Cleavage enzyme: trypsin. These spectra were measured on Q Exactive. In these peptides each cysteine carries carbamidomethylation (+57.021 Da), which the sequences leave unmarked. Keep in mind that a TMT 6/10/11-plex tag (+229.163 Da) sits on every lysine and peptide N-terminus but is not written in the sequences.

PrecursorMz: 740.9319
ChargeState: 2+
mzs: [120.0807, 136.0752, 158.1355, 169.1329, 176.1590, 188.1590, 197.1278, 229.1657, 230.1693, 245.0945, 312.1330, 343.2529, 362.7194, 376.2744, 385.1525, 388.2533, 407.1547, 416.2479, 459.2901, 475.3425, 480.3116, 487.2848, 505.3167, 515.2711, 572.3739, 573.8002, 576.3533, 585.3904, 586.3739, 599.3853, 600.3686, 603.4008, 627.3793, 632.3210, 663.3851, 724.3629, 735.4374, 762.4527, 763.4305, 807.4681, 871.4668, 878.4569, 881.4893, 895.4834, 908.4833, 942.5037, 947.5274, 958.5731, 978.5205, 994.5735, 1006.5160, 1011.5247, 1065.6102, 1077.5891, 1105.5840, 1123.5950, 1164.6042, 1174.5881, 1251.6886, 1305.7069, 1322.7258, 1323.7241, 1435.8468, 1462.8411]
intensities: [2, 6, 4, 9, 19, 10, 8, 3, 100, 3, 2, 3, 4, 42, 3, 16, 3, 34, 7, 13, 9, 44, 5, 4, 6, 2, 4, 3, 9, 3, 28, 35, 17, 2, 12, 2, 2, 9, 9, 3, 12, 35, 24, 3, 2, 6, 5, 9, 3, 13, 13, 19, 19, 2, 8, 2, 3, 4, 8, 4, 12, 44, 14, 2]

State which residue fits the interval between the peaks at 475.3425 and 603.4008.
That is a gap of 128.0583, so it matches glutamine (Q) (residue mass 128.0586).

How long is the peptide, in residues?
Peptide length = 8 residues.

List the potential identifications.
WAIYDQVK
Certainty: very high, 99%

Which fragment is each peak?
136.0752: imm Y
230.1693: intact tag
376.2744: y1
388.2533: a1
407.1547: int(YDQ)
416.2479: b1
459.2901: a2
475.3425: y2
487.2848: b2
572.3739: a3
585.3904: y3-H2O
586.3739: y3-NH3
600.3686: b3
603.4008: y3
735.4374: a4
763.4305: b4
878.4569: b5
881.4893: y5
978.5205: a6
994.5735: y6
1006.5160: b6
1065.6102: y7
1077.5891: a7
1105.5840: b7

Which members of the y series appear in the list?
y1, y2, y3, y5, y6 and y7.

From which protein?
Uncharacterized protein (NEMVEDRAFT_v1g246312, A7SN52), residues 55 to 62.

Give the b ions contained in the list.
b1, b2, b3, b4, b5, b6 and b7.